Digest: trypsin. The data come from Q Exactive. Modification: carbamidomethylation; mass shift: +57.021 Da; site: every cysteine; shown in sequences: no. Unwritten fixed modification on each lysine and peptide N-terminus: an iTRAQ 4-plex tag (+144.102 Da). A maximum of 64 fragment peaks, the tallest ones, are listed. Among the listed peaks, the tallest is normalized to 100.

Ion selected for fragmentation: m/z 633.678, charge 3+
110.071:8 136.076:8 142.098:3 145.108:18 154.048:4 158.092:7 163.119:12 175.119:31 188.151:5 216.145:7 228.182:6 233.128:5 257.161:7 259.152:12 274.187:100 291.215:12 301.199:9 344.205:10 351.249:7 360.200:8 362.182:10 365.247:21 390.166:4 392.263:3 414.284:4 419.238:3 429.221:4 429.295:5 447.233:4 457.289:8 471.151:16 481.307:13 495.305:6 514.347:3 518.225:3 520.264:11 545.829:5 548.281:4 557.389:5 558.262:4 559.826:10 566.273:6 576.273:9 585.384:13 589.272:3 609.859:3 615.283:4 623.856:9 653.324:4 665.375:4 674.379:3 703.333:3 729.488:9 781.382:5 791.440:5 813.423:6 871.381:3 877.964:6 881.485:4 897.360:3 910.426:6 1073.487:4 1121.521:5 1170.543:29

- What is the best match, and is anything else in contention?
  AQLKPYEQTYDVR
Conf.: 0.99
Runners-up: none

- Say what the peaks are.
  136.076: imm(Y); 145.108: cleaved tag; 158.092: y1-NH3; 175.119: y1; 188.151: a1; 216.145: b1; 257.161: y2-NH3; 274.187: y2; 344.205: b2; 365.247: b4++; 390.166: int. PYE; 429.295: a3; 457.289: b3; 495.305: b6++; 514.347: int. QLK; 518.225: int. PYEQ; 559.826: b7++; 623.856: b8++; 653.324: y5; 665.375: b9-H2O++; 674.379: b9++; 729.488: b4; 781.382: y6; 813.423: b11++; 910.426: y7; 1073.487: y8; 1170.543: y9

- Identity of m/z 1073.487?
  The peak at m/z 1073.487 is assigned to y8, which represents the last 8 residues (YEQTYDVR), charge 1+.

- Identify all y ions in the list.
  y1, y2, y5, y6, y7, y8 and y9.

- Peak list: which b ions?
  b1, b2, b3, b4, b6, b7, b8, b9 and b11.